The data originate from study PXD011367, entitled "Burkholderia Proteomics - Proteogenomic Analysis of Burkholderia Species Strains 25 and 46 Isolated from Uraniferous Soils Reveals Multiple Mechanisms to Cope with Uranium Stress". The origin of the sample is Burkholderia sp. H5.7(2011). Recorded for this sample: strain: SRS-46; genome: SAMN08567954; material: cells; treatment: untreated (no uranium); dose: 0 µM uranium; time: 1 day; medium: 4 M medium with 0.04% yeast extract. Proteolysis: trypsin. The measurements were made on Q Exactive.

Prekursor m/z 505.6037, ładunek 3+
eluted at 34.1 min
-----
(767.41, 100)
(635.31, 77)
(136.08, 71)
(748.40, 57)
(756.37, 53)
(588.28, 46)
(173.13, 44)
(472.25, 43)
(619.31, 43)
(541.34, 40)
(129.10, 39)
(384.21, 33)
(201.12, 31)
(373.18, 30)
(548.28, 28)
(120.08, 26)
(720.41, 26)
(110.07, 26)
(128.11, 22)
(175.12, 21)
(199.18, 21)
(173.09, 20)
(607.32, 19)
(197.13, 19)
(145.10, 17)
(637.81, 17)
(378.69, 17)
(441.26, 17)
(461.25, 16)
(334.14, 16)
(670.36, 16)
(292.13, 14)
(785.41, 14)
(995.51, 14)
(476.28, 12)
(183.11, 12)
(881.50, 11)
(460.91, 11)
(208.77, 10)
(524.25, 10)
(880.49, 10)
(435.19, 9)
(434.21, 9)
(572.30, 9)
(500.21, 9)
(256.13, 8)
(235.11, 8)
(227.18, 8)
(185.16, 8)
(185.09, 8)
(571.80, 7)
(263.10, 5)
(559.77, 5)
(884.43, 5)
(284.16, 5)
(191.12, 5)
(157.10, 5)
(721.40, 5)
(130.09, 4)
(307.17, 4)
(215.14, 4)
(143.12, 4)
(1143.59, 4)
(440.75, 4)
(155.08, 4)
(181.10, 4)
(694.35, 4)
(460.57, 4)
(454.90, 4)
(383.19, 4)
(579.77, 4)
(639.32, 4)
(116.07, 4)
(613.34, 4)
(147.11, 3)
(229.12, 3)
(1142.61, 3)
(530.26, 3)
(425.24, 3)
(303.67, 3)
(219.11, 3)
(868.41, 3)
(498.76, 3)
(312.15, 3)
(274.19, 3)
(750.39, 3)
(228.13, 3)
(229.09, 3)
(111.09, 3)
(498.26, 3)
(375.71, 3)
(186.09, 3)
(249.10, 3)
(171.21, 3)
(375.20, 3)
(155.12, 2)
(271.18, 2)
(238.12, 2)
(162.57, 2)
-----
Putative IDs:
* VTTAFDLPGHTTVR | 99%
Intensity explained: 40%
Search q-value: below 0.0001
Fragment annotation: 110.07 immonium H, 120.08 immonium F, 173.13 a2, 175.12 y1, 183.11 b2-H2O, 201.12 b2, 274.19 y2, 284.16 b3-H2O, 307.17 y5++, 334.14 int(AFD), 375.20 y7-H2O++, 384.21 y7++, 435.19 int(TAFD), 440.75 y8++, 476.28 y4, 498.26 y9++, 498.76 y9++ iso1, 571.80 y10++, 607.32 y11++, 613.34 y5, 635.31 b6, 670.36 y6, 748.40 b7, 750.39 y7-NH3, 767.41 y7, 880.49 y8, 881.50 y8 iso1, 995.51 y9, 1142.61 y10